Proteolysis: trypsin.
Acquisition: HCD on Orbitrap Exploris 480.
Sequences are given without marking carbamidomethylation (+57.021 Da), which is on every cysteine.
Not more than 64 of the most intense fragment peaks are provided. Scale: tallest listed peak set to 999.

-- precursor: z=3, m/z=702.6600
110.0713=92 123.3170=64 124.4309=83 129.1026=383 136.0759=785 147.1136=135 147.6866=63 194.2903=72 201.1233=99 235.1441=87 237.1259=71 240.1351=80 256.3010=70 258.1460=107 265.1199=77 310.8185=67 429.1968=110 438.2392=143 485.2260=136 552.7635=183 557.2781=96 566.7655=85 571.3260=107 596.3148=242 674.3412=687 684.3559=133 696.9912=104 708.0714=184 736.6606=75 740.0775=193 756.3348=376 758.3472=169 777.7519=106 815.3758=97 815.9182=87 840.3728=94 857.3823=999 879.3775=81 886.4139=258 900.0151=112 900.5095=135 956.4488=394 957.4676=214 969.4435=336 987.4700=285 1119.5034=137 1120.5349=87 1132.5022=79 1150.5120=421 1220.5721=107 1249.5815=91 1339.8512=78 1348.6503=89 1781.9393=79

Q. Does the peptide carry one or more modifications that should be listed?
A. None to report.

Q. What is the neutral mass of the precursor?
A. 2104.958 Da, i.e. (m/z − 1.00728) × 3.

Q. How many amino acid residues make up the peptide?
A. Peptide length = 18 residues.

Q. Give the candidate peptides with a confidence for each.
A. KEWEGQGATYVTCSAYQK
Chance of being right: 0.99
Other possibilities: none close

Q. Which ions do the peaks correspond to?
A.
  129.10 y1-H2O
  136.08 imm(Y)
  147.11 y1
  201.12 int. VT
  237.13 int. TY-CO
  240.14 b2-H2O
  258.15 b2
  265.12 int. TY
  429.20 y7++
  438.24 y3
  485.23 b9-H2O++
  566.77 b10-H2O++
  596.31 y5
  696.99 parent-NH3+++
  756.33 y6
  758.35 b6
  815.38 b7
  857.38 y7
  886.41 b8
  956.45 y8
  969.44 b9-H2O
  987.47 b9
  1119.50 y9
  1132.50 b10-H2O
  1150.51 b10
  1220.57 y10
  1249.58 b11